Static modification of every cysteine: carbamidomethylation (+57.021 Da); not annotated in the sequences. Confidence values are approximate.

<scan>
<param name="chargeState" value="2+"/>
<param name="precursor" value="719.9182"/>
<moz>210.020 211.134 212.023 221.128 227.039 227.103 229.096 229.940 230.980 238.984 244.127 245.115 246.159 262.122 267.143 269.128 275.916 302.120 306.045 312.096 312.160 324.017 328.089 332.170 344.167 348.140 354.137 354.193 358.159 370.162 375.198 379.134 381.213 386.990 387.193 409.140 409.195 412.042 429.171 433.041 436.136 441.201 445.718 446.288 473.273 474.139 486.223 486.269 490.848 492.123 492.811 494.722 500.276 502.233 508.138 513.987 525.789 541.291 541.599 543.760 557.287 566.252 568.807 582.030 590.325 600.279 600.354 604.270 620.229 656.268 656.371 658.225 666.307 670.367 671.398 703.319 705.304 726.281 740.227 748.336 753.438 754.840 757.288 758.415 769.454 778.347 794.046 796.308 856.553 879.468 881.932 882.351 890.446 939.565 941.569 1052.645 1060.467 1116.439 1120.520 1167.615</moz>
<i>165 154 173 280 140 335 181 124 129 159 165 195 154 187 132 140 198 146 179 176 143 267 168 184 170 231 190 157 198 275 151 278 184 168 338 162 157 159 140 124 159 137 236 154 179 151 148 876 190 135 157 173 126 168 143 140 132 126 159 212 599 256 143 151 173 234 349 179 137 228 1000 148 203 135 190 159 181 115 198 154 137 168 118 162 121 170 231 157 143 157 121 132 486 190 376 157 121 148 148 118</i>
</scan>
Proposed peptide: SIADLGLIGLPNAGK (high)
Mods: none
Elemental formula: C64H111N17O20
Calculated mass: 1437.8191 Da
Error: +1.9 ppm
Intensity explained: 18%
Cleavages seen: 6 of 14
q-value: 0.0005
Protein: GTPase MTG2, mitochondrial (MTG2, P38860)
Position in protein: 338-352
Protein's organism: Saccharomyces cerevisiae
Measured neutral mass: 1437.822 Da
Stretches of unproven order: S1-D4, G9-L10, P11-K15
Annotation:
- 486.269: y5
- 656.371: y7
- 769.454: y8
- 939.565: y10
- 1052.645: y11
- 387.193: b4
- 500.276: b5
- 557.287: b6
- 670.367: b7

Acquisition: The sample originates from Saccharomyces cerevisiae. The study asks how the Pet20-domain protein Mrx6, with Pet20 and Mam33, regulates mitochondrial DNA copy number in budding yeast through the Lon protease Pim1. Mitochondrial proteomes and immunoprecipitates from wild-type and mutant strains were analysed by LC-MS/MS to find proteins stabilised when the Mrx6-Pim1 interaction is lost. Experimental condition: material: mitochondria. enzyme=trypsin. MS/MS acquired on impact II. Fragments with a clear isotope pattern were recalculated as singly charged ions.